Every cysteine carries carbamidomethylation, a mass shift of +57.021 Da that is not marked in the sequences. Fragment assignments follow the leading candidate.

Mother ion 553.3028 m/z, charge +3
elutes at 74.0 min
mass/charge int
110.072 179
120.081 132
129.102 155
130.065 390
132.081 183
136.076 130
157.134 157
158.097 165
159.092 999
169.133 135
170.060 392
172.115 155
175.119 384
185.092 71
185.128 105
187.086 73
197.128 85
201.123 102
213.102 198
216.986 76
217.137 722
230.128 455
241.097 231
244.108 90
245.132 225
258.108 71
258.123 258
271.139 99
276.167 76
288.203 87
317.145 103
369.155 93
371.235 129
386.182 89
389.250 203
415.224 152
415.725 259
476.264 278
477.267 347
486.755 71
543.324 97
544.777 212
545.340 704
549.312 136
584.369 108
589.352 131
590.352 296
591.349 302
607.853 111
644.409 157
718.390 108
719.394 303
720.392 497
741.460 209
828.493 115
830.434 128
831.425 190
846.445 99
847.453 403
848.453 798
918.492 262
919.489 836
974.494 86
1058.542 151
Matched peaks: 175.119 is y1 +R, 276.167 is y2 +T, 389.250 is y3 +L, 545.340 is y5 +GV, 644.409 is y6 +V, 741.460 is y7 +P, 371.235 is y7^2, 828.493 is y8 +S, 1058.542 is y10 +DD, 245.132 is b2 +MI, 217.137 is a2
Hits:
1) MILK[GG]DDSPVGVLTR (prob. 0.99)
PTMs: a diglycine remnant of ubiquitin on K4; Mass error: -0.2 ppm; Matched intensity: 21%; Protein: Uncharacterized protein (A0A0F7SG96); Order taken from the database: M1-I2, L3-K4, G10-V11
Looks chimeric with: WAQELGMIR [z=2] - 258.123 is b2, 288.203 is y2, 386.182 is b3, 476.264 is y4, 589.352 is y5, 718.390 is y6, 846.445 is y7

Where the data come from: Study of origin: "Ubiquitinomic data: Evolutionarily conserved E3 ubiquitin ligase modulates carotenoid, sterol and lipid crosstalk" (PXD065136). The analysed material came from Phaffia rhodozyma. Experimental condition: strain: CBS 6938; genotype: wild type; material: cells; time: 12 h culture; extract: K-ε-GG ubiquitin remnant peptide enrichment. Protein cleavage by trypsin. The instrument was Q Exactive HF-X, and the fragmentation method was HCD.